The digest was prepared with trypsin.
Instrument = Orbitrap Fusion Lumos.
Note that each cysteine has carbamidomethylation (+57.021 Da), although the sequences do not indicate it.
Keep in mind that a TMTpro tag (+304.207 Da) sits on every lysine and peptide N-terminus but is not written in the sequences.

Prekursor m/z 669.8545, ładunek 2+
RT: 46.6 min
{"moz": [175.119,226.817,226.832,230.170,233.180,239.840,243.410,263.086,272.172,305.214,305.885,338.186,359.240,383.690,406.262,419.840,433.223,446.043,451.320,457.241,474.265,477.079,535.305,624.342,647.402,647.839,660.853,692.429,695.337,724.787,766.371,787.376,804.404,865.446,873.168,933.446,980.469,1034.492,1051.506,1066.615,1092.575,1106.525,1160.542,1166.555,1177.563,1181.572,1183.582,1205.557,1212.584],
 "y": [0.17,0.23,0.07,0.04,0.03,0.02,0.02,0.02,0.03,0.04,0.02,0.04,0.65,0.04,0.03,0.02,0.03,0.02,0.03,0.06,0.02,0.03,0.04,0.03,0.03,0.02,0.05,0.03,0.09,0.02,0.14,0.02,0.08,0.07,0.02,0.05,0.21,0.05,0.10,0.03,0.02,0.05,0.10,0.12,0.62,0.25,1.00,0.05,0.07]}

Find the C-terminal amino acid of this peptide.
Arginine (R)

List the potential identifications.
TECAVDAIR, 0.99

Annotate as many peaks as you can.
{"175.119": "y1", "305.214": "cleaved tag", "359.240": "y3", "406.262": "b1", "457.241": "y4-NH3", "474.265": "y4", "535.305": "b2", "660.853": "precursor-H2O^2+", "695.337": "b3", "766.371": "b4", "787.376": "y7-NH3", "804.404": "y7", "865.446": "b5", "933.446": "y8", "980.469": "b6", "1051.506": "b7"}